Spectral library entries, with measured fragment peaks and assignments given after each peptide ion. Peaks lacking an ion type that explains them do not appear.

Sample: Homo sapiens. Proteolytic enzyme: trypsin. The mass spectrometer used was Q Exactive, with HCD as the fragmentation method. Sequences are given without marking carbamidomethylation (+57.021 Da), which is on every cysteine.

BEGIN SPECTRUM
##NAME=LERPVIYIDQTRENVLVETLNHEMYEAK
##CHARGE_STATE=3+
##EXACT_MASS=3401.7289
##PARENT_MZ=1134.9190
m/e | int | Ion
----- | ----- | -----
110.071 | 290 | Imm-H
129.102 | 185 | y1-H2O
147.113 | 170 | y1
218.150 | 348 | y2
329.182 | 165 | y3-H2O
347.192 | 189 | y3
399.235 | 698 | b3
510.255 | 456 | y4
641.295 | 505 | y5
770.338 | 288 | y6
907.396 | 213 | y7
913.989 | 133 | b15²⁺
914.492 | 173 | b15²⁺+i
970.533 | 183 | b16²⁺
1020.064 | 234 | b17²⁺
1021.449 | 159 | y8
1084.589 | 285 | b18²⁺
1085.088 | 425 | b18²⁺+i
1099.614 | 759 | b9
1129.248 | 999 | precursor-NH3³⁺
1152.566 | 259 | y19²⁺
1153.068 | 566 | y19²⁺+i
1191.652 | 182 | b20²⁺
1248.674 | 453 | b21²⁺
1381.726 | 147 | b23²⁺
1382.229 | 446 | b23²⁺+i
END SPECTRUM
Estimated probability: 99%